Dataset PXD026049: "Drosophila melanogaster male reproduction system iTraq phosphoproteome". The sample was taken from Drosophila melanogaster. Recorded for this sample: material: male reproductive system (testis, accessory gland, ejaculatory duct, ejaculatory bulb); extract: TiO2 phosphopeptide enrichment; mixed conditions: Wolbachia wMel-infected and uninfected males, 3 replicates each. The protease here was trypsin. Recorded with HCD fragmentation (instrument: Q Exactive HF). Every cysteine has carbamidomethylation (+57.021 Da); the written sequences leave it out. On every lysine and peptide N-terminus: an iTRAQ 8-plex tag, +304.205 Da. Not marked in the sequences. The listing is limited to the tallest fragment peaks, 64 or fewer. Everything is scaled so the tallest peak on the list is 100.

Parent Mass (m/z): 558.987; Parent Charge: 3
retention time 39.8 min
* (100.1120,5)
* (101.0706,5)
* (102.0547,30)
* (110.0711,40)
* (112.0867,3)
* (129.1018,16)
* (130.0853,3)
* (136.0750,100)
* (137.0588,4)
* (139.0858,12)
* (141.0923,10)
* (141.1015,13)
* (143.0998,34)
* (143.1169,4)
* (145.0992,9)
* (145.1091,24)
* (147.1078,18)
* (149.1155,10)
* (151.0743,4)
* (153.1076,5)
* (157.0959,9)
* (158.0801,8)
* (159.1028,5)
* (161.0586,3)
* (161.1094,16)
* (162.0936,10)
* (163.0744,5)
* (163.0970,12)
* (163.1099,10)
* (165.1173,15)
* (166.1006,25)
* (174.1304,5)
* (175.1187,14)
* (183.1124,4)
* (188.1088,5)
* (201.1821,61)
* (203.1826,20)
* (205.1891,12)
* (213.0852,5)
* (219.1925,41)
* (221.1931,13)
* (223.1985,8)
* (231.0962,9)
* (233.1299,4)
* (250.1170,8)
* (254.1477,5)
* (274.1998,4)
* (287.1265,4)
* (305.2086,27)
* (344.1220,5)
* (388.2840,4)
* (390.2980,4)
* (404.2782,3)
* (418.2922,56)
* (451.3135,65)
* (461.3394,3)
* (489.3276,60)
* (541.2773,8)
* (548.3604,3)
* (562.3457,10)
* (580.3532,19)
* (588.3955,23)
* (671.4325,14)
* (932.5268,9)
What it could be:
1. LAVTENYEK 99%
Monoisotopic mass: 1673.9450 Da
Matched intensity: 42%
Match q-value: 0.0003
Ions assigned:
  136.08 Imm-Y
  451.31 y1
  489.33 b2
  418.29 b1
  102.05 Imm-E
  305.21 whole tag
  588.40 b3
  580.35 y2
  671.43 b4-H2O
  562.35 y2-H2O
  932.53 b6
  390.30 a1